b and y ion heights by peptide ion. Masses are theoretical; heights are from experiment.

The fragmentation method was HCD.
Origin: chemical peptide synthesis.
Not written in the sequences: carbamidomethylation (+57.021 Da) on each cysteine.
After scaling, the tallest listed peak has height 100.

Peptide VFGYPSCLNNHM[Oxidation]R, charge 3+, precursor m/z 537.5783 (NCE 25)
175.119 = 1 "y1"
247.144 = 15 "b2"
304.166 = 9 "b3"
322.154 = 1 "y2"
459.213 = 1 "y3"
467.229 = 1 "b4"
524.227 = 3 "y8^2"
572.753 = 100 "y9^2"
573.256 = 28 "y4"
654.285 = 10 "y10^2"
682.795 = 83 "y11^2"
687.299 = 2 "y5"
756.330 = 34 "y12^2"
800.383 = 1 "y6"
960.414 = 2 "y7"
1047.446 = 2 "y8"
1144.499 = 4 "y9"

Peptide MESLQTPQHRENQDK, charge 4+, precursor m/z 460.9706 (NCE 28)
147.113 = 6 "y1"
261.090 = 7 "b2"
348.122 = 2 "b3"
384.523 = 6 "y9^3"
395.196 = 16 "y6^2"
418.206 = 1 "y10^3"
446.547 = 1 "b11^3"
460.892 = 100 "y11^3"
463.726 = 4 "y7^2"
498.587 = 3 "y12^3"
504.241 = 1 "y4"
527.597 = 4 "y13^3"
527.755 = 3 "y8^2"
570.612 = 10 "y14^3"
576.281 = 65 "y9^2"
589.265 = 3 "b5"
604.796 = 3 "b10^2"
626.805 = 23 "y10^2"
690.834 = 11 "y11^2"
747.376 = 4 "y12^2"
789.385 = 1 "y6"
790.892 = 1 "y13^2"
915.424 = 1 "b8"
926.444 = 1 "y7"
1151.555 = 1 "y9"

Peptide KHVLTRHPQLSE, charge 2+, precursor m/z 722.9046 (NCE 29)
148.060 = 4 "y1"
266.161 = 13 "b2"
365.230 = 14 "b3"
478.314 = 7 "b4"
549.320 = 29 "b9^2"
573.288 = 34 "y5"
605.862 = 36 "b10^2"
649.378 = 16 "b11^2"
658.857 = 100 "y11^2"
710.347 = 6 "y6"
735.462 = 10 "b6"
866.448 = 4 "y7"
872.521 = 32 "b7"
967.496 = 11 "y8"
1080.580 = 31 "y9"
1179.648 = 31 "y10"
1316.707 = 4 "y11"

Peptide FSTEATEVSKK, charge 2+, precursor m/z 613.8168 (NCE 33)
147.113 = 30 "y1"
235.108 = 54 "b2"
275.208 = 13 "y2"
362.240 = 30 "y3"
381.721 = 4 "y7^2"
446.243 = 9 "y8^2"
461.308 = 23 "y4"
465.198 = 8 "b4"
496.767 = 70 "y9^2"
536.235 = 3 "b5"
540.283 = 49 "y10^2"
590.351 = 22 "y5"
691.398 = 63 "y6"
762.436 = 100 "y7"
891.478 = 56 "y8"
992.526 = 72 "y9"
1079.558 = 36 "y10"

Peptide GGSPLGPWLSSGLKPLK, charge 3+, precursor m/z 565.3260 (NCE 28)
147.113 = 9 "y1"
202.082 = 11 "b3"
299.135 = 5 "b4"
357.250 = 12 "y3"
371.745 = 3 "y7^2"
412.219 = 10 "b5"
415.261 = 5 "y8^2"
469.241 = 8 "b6"
471.803 = 3 "y9^2"
485.345 = 3 "y4"
566.293 = 3 "b7"
613.369 = 47 "y11^2"
641.880 = 100 "y12^2"
655.450 = 4 "y6"
669.364 = 2 "b14^2"
698.422 = 28 "y13^2"
717.891 = 1 "b15^2"
742.482 = 7 "y7"
746.948 = 29 "y14^2"
752.373 = 3 "b8"
829.514 = 16 "y8"
942.598 = 5 "y9"
1128.678 = 2 "y10"

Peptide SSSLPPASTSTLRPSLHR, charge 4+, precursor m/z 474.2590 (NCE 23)
175.071 = 12 "b2"
175.119 = 2 "y1"
262.103 = 4 "b3"
356.209 = 1 "y9^3"
375.187 = 8 "b4"
383.228 = 1 "y6^2"
389.891 = 3 "y10^3"
418.902 = 3 "y11^3"
439.770 = 4 "y7^2"
472.240 = 11 "b5"
490.293 = 13 "y8^2"
507.283 = 100 "y14^3"
533.809 = 32 "y9^2"
544.978 = 1 "y15^3"
569.293 = 4 "b6"
584.333 = 18 "y10^2"
627.849 = 40 "y11^2"
640.330 = 5 "b7"
663.368 = 18 "y12^2"
711.894 = 18 "y13^2"
727.362 = 1 "b8"
760.421 = 7 "y14^2"

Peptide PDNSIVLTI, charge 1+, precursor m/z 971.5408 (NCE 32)
213.087 = 17 "b2"
233.150 = 5 "y2"
327.130 = 78 "b3"
346.234 = 1 "y3"
414.162 = 100 "b4"
445.302 = 1 "y4"
527.246 = 71 "b5"
626.314 = 59 "b6"
739.398 = 16 "b7"
840.446 = 5 "b8"

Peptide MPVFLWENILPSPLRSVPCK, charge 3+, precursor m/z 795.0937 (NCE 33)
147.113 = 5 "y1"
229.101 = 7 "b2"
307.143 = 5 "y2"
328.169 = 35 "b3"
404.196 = 41 "y3"
475.237 = 12 "b4"
478.771 = 7 "y8^2"
503.265 = 1 "y4"
522.287 = 3 "y9^2"
570.813 = 25 "y10^2"
588.321 = 10 "b5"
590.297 = 1 "y5"
627.355 = 9 "y11^2"
683.897 = 1 "y12^2"
740.919 = 5 "y13^2"
746.398 = 4 "y6"
774.401 = 7 "b6"
805.440 = 7 "y14^2"
859.482 = 1 "y7"
898.480 = 13 "y15^2"
903.443 = 8 "b7"
955.022 = 7 "y16^2"
956.535 = 11 "y8"
1017.486 = 15 "b8"
1028.556 = 10 "y17^2"
1043.567 = 7 "y9"
1078.090 = 3 "y18^2"
1126.617 = 3 "y19^2"
1130.570 = 7 "b9"
1140.619 = 100 "y10"
1243.654 = 1 "b10"
1253.703 = 17 "y11"
1366.787 = 3 "y12"
1480.830 = 2 "y13"
1609.873 = 1 "y14"

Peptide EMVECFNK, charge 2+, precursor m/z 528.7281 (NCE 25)
147.113 = 9 "y1"
261.090 = 26 "b2"
261.156 = 19 "y2"
284.631 = 1 "y4^2"
349.152 = 4 "y5^2"
360.159 = 4 "b3"
398.687 = 36 "y6^2"
408.224 = 20 "y3"
464.207 = 4 "y7^2"
489.201 = 1 "b4"
568.255 = 68 "y4"
649.232 = 1 "b5"
697.297 = 100 "y5"
796.366 = 69 "y6"
910.343 = 1 "b7"
927.406 = 3 "y7"

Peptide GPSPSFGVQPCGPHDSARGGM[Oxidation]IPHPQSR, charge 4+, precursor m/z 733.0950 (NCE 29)
155.081 = 40 "b2"
175.119 = 3 "y1"
242.114 = 32 "b3"
339.166 = 4 "b4"
361.191 = 3 "y6^2"
426.198 = 3 "b5"
470.574 = 4 "y13^3"
487.262 = 13 "y4"
573.267 = 9 "b6"
586.953 = 2 "y16^3"
605.960 = 6 "y17^3"
624.321 = 3 "y5"
630.288 = 2 "b7"
659.304 = 7 "y18^3"
661.841 = 2 "y12^2"
691.655 = 100 "y19^3"
705.357 = 15 "y13^2"
721.374 = 10 "y6"
734.341 = 80 "y20^3"
762.870 = 6 "y14^2"
767.364 = 5 "y21^3"
786.371 = 26 "y22^3"
835.394 = 20 "y23^3"
857.415 = 5 "b9"
864.405 = 12 "y24^3"
879.926 = 7 "y16^2"
896.755 = 27 "y25^3"
908.437 = 12 "y17^2"
925.766 = 8 "y26^3"
988.452 = 4 "y18^2"
1036.979 = 55 "y19^2"
1101.008 = 6 "y20^2"
1179.053 = 4 "y22^2"

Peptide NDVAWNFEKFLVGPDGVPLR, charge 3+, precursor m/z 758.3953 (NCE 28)
175.119 = 4 "y1"
230.077 = 32 "b2"
329.146 = 40 "b3"
377.216 = 42 "y7^2"
385.256 = 28 "y3"
400.183 = 16 "b4"
405.727 = 21 "y8^2"
455.261 = 6 "y9^2"
484.324 = 2 "y4"
541.346 = 33 "y5"
552.759 = 7 "b9^2"
586.262 = 8 "b5"
626.293 = 5 "b10^2"
649.385 = 3 "y12^2"
656.373 = 13 "y6"
682.835 = 3 "b11^2"
700.305 = 4 "b6"
713.906 = 3 "y13^2"
753.425 = 54 "y7"
787.440 = 4 "y14^2"
810.447 = 100 "y8"
844.462 = 15 "y15^2"
847.373 = 4 "b7"
895.431 = 1 "b16^2"
909.515 = 43 "y9"
937.502 = 21 "y16^2"
973.020 = 27 "y17^2"
976.416 = 6 "b8"
1022.554 = 14 "y18^2"
1080.068 = 2 "y19^2"
1104.511 = 7 "b9"
1169.668 = 5 "y11"
1251.579 = 15 "b10"
1297.763 = 1 "y12"
1364.663 = 6 "b11"
1463.732 = 3 "b12"
1520.753 = 1 "b13"

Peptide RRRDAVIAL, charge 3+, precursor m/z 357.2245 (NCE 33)
132.102 = 71 "y1"
203.139 = 19 "y2"
235.159 = 16 "b3^2"
292.672 = 20 "b4^2"
313.210 = 5 "b2"
328.191 = 63 "b5^2"
377.725 = 100 "b6^2"
434.267 = 54 "b7^2"
469.311 = 5 "b3"
469.786 = 15 "b8^2"
754.443 = 4 "b6"

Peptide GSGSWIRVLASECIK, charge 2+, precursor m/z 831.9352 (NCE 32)
145.061 = 6 "b2"
147.113 = 95 "y1"
260.197 = 56 "y2"
289.114 = 8 "b4"
420.228 = 63 "y3"
422.227 = 5 "b8^2"
475.194 = 6 "b5"
478.769 = 4 "b9^2"
514.288 = 6 "b10^2"
549.270 = 17 "y4"
557.804 = 4 "b11^2"
588.278 = 5 "b6"
594.842 = 2 "y10^2"
622.325 = 5 "b12^2"
636.302 = 28 "y5"
687.882 = 4 "y11^2"
702.340 = 6 "b13^2"
707.339 = 32 "y6"
731.398 = 7 "y12^2"
744.379 = 21 "b7"
758.882 = 4 "b14^2"
759.909 = 8 "y13^2"
803.424 = 6 "y14^2"
820.423 = 17 "y7"
843.447 = 19 "b8"
919.492 = 13 "y8"
956.531 = 52 "b9"
1027.568 = 50 "b10"
1114.600 = 25 "b11"
1188.677 = 8 "y10"
1243.643 = 100 "b12"
1374.756 = 4 "y11"
1403.674 = 60 "b13"
1516.758 = 24 "b14"

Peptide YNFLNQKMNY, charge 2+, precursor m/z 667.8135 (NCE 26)
182.081 = 25 "y1"
278.114 = 100 "b2"
296.124 = 20 "y2"
425.182 = 52 "b3"
427.165 = 4 "y3"
520.255 = 5 "b8^2"
529.260 = 10 "y8^2"
538.266 = 10 "b4"
555.260 = 23 "y4"
577.277 = 18 "b9^2"
586.282 = 3 "y9^2"
652.309 = 8 "b5"
683.318 = 17 "y5"
797.361 = 67 "y6"
908.462 = 5 "b7"
910.445 = 46 "y7"
1039.503 = 23 "b8"
1057.514 = 55 "y8"
1153.546 = 10 "b9"
1171.556 = 10 "y9"